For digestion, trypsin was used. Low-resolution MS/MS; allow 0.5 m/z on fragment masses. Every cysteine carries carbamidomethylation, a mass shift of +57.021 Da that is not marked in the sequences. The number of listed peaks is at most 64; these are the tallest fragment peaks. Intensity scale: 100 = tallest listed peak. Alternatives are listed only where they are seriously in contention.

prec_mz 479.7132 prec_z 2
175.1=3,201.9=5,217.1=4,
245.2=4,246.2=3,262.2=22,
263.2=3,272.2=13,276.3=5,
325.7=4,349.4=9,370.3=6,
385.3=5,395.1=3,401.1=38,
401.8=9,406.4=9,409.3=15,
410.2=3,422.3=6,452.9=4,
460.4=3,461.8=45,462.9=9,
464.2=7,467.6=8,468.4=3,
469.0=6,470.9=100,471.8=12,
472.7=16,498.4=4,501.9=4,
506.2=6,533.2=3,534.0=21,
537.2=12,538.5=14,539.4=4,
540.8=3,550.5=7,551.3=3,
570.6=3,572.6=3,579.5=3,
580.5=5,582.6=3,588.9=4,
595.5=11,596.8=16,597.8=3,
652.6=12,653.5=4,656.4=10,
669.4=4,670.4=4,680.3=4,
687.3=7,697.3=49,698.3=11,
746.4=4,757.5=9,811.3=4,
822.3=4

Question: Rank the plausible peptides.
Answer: FNCQFSR
Confidence: 99%

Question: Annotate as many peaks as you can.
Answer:
mz,ion
470.9,parent-H2O(2+)
697.3,y5
262.2,y2 or b2
409.3,y3
537.2,y4
698.3,y5 13C
406.4,y6(2+)
349.4,y5(2+)
422.3,b3
811.3,y6
669.4,a5
175.1,y1
410.2,y3 13C
533.2,b4-NH3

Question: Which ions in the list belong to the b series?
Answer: b3.

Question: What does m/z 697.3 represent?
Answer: m/z 697.3 is labelled y5, which refers to the last 5 residues (CQFSR), charge 1+.

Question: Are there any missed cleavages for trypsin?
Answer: Missed sites: 0.